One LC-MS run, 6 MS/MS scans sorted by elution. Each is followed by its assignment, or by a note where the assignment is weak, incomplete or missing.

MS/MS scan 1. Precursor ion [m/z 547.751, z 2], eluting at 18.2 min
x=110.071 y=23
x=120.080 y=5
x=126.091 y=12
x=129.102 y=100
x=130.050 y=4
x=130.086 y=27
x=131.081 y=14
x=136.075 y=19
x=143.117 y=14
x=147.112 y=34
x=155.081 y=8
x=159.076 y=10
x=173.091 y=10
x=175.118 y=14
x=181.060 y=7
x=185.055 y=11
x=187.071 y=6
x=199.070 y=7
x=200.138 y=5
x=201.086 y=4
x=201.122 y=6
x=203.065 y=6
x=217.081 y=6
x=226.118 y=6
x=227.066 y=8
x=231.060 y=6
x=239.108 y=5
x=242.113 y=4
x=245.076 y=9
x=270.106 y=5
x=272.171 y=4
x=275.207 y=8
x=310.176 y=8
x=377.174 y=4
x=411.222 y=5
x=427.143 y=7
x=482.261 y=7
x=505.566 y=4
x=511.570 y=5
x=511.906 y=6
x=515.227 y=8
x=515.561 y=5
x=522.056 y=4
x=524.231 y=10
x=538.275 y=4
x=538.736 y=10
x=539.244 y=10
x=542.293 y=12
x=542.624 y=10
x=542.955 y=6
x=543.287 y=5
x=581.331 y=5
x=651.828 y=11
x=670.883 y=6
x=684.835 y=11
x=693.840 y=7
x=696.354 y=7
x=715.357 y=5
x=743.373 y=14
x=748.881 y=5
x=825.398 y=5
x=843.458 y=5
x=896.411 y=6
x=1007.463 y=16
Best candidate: SQ(-nh3)AEDVATYK
Assignment confidence: 70%
Not ruled out: something unlisted (30%)
Measured neutral mass: 1093.487 Da
Matched peaks:
129.10,y1-H2O
130.09,y1-NH3
136.08,Imm-Y
147.11,y1
181.06,b2-H2O
199.07,b2
242.11,a3
270.11,b3
310.18,y2
411.22,y3
427.14,internal Q(-nh3)AED
482.26,y4
539.24,p-NH3^2
581.33,y5
696.35,y6
825.40,y7
1007.46,y9

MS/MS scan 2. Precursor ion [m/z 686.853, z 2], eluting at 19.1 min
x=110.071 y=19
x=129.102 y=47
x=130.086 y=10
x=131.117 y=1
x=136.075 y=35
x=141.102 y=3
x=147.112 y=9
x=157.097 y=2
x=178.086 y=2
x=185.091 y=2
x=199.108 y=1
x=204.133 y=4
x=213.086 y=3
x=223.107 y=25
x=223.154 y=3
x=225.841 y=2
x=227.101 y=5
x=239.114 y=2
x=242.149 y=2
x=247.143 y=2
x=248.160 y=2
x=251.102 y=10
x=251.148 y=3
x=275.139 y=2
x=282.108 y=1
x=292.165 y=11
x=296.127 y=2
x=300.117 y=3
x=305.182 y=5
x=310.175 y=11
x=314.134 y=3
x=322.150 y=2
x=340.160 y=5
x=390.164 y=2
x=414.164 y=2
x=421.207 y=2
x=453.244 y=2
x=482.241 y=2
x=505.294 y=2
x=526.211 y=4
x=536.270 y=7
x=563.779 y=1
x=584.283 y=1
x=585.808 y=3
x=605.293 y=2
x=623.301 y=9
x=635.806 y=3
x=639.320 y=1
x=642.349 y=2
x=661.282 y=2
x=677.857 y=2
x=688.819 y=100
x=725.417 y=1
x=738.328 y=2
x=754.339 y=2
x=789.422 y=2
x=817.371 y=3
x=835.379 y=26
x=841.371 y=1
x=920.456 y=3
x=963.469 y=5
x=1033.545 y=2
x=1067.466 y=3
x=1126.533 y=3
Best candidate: TTHLMFH(cam)TVTK
Assignment confidence: 25%
Not ruled out: something unlisted (75%)
Measured neutral mass: 1371.691 Da
Matched peaks:
110.07,Imm-H
129.10,y1-H2O
130.09,y1-NH3
147.11,y1
185.09,b2-H2O
248.16,y2
322.15,b3-H2O
340.16,b3
453.24,b4
584.28,b5
585.81,y9^2
642.35,y5
789.42,y6
920.46,y7
1033.55,y8

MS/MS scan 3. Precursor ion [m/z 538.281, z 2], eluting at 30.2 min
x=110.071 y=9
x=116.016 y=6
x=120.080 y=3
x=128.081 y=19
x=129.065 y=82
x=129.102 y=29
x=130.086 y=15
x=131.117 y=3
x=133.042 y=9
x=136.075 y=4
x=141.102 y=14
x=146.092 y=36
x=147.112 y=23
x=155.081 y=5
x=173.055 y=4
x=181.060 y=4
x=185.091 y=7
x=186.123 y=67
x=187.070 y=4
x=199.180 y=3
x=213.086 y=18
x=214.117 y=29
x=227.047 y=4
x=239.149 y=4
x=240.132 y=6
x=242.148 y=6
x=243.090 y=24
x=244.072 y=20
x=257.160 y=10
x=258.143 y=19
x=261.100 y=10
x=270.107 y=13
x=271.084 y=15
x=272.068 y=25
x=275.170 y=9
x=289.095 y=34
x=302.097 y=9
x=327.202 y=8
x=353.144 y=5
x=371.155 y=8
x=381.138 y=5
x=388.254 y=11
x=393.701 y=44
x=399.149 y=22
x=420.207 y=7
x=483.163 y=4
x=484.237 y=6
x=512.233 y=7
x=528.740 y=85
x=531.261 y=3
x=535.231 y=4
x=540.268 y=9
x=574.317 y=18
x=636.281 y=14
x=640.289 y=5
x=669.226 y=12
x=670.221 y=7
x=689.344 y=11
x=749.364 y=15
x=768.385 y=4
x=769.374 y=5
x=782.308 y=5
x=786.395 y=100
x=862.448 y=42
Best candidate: (carb)-GILLTDGSEK
Assignment confidence: 80%
Not ruled out: something unlisted (20%)
Measured neutral mass: 1074.547 Da
Matched peaks:
129.10,y1-H2O
130.09,y1-NH3
147.11,y1
186.12,a2
214.12,b2
258.14,y2-H2O
327.20,b3
420.21,y4
535.23,y5
636.28,y6
749.36,y7
862.45,y8

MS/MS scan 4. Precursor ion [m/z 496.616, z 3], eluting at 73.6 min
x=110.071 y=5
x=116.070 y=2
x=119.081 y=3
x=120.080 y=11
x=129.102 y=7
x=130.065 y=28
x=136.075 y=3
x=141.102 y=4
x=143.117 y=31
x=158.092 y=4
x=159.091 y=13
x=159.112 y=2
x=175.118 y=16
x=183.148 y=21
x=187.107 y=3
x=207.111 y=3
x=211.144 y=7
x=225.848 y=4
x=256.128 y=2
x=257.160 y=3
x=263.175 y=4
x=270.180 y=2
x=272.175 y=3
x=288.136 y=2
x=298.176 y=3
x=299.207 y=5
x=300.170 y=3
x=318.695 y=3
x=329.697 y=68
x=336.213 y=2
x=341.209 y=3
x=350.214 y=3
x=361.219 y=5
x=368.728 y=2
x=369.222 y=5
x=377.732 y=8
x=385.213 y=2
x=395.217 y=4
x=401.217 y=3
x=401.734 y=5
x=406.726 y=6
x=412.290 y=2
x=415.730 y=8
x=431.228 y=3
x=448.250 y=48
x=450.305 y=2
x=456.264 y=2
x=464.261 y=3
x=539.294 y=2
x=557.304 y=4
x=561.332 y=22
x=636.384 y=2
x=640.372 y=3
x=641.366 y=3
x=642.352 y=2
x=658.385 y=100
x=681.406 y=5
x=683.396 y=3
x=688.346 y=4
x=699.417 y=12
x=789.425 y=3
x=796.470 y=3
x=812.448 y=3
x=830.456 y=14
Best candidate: (cam)-IKLWTMPISSVR
Assignment confidence: 40%
Not ruled out: IK(cam)LWTMPISSVR (35%); something unlisted (25%)
Positional isomers that this scan does not fully resolve.
Measured neutral mass: 1486.826 Da
Matched peaks, assuming the first:
141.10,b2-H2O^2
143.12,a1
158.09,y1-NH3
159.09,Imm-W
159.11,internal SV-CO
175.12,y1
183.15,internal PI-CO
187.11,internal SV
211.14,internal PI
257.16,y2-NH3
272.18,internal LW-CO
288.14,internal WT
298.18,internal PIS
299.21,b2
300.17,internal LW
329.70,y6^2
341.21,b5-H2O^2
350.21,b5^2
361.22,y3
395.22,y7^2
401.22,internal LWT
406.73,b6-H2O^2
412.29,b3
415.73,b6^2
431.23,y4-NH3
448.25,y4
464.26,b7^2
561.33,y5
640.37,y6-H2O
658.39,y6
681.41,b5-H2O
699.42,b5
789.43,y7
812.45,b6-H2O
830.46,b6

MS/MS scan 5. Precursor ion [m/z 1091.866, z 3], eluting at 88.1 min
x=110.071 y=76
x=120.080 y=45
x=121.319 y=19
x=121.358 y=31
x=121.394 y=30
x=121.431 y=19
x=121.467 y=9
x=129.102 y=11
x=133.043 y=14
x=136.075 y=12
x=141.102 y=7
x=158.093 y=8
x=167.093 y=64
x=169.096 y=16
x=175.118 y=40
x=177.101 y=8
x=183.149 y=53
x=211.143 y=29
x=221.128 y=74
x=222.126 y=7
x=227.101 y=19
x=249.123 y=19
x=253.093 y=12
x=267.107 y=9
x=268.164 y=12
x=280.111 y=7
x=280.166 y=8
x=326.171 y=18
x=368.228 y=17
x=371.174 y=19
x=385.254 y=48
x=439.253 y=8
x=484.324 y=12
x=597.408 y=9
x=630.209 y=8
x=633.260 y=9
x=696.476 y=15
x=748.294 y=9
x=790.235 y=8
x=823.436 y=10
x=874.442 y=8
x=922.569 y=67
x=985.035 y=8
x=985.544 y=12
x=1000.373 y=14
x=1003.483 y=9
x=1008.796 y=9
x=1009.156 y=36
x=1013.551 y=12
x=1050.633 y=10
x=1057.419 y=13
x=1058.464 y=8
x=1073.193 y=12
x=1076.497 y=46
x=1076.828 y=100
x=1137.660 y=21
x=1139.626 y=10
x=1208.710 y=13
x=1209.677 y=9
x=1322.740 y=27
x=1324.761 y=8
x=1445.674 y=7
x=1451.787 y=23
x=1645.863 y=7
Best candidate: TFPLC(cam)FDDHDPAVIH(cam)ENASQPEVLVPIR
Assignment confidence: 75%
Not ruled out: something unlisted (25%)
Measured neutral mass: 3272.576 Da
Matched peaks:
110.07,Imm-H
120.08,Imm-F
133.04,Imm-C(cam)
141.10,internal PA-CO
158.09,y1-NH3
169.10,internal PA
175.12,y1
183.15,internal PL-CO
211.14,internal PL
221.13,a2
227.10,internal PE
249.12,b2
253.09,internal DH
268.16,internal PAV
326.17,internal PEV
368.23,y3-NH3
371.17,internal PLC(cam)
385.25,y3
439.25,internal PEVL
484.32,y4
597.41,y5
696.48,y6
748.29,internal PLC(cam)FDD
823.44,y14^2
922.57,y8
1013.55,y18^2
1050.63,y9
1137.66,y10
1322.74,y12
1451.79,y13
1645.86,y14

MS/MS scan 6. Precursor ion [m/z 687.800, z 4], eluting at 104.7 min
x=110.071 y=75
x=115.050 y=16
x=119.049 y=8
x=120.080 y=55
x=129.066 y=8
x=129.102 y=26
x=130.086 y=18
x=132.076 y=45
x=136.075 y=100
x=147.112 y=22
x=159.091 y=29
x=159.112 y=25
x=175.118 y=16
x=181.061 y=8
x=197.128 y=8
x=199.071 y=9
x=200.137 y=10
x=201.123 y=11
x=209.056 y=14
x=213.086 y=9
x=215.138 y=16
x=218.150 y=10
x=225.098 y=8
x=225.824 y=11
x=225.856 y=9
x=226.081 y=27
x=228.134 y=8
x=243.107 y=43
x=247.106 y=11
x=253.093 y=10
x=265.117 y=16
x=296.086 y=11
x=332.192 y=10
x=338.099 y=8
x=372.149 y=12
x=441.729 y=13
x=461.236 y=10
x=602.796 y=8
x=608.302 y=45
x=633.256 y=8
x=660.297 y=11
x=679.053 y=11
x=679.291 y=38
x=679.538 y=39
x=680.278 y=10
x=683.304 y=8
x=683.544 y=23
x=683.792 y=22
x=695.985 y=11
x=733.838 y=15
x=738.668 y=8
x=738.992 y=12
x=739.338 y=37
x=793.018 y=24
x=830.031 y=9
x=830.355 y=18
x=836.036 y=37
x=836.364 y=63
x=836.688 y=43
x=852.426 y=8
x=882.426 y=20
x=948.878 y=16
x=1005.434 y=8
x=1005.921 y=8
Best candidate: NQEYETLDHLEC(cam)DLNLMFENAK and a sodium ion in place of a proton (+21.982 Da), position not fixed by the fragments
Assignment confidence: 40%
Not ruled out: something unlisted (60%)
Measured neutral mass: 2747.171 Da
Matched peaks:
110.07,Imm-H
120.08,Imm-F
129.10,y1-H2O
130.09,y1-NH3
136.08,Imm-Y
147.11,y1
197.13,internal TL-H2O
200.14,y2-H2O
201.12,y2-NH3
215.14,internal TL
218.15,y2
225.10,b2-H2O
226.08,b2-NH3
228.13,internal LN
243.11,b2
247.11,internal LE(na)-H2O
253.09,internal DH
265.12,internal LE(na)
332.19,y3
372.15,b3
461.24,y4
608.30,y5
683.30,p-H2O^4
683.54,p-NH3^4
683.79,p-NH3^4 13C
738.67,y18^3
739.34,y6
793.02,y19^3
836.04,y20^3
836.36,y20^3 13C
852.43,y7
948.88,b15^2
1005.43,b16^2

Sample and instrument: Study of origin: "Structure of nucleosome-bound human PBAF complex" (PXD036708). Sample from Homo sapiens. Recorded for this sample: strain: Expi293F; material: purified recombinant PBAF complex bound to acetylated nucleosome; treatment: DSS cross-linking with ADP-BeF3. For digestion, trypsin was used. The mass spectrometer used was Q Exactive, with HCD as the fragmentation method.